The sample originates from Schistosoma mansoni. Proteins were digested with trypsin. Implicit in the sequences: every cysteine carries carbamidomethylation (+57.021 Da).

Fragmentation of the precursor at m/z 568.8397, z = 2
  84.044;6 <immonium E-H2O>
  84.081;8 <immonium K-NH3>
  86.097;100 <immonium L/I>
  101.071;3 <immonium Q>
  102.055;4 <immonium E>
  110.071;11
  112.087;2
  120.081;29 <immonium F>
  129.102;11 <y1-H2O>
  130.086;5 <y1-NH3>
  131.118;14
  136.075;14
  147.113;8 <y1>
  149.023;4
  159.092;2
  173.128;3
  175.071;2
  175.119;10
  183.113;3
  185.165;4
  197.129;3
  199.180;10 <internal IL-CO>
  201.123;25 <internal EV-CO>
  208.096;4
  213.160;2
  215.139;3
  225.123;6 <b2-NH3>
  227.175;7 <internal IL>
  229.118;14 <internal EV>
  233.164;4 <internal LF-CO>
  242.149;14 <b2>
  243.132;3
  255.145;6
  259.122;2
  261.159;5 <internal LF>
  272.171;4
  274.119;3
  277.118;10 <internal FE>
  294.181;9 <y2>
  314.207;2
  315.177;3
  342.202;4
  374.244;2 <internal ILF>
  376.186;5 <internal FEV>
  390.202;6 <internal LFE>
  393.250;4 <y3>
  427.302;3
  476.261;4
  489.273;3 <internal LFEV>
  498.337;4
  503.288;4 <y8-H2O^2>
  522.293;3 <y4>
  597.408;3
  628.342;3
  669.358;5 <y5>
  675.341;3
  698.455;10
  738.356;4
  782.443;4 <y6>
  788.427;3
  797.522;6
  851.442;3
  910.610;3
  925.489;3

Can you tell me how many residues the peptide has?
The peptide has 9 residues.

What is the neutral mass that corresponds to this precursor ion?
1135.665 Da, from (m/z − 1.00728) × 2.

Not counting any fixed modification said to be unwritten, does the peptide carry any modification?
No, none.

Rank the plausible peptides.
LQILFEVFK - 0.99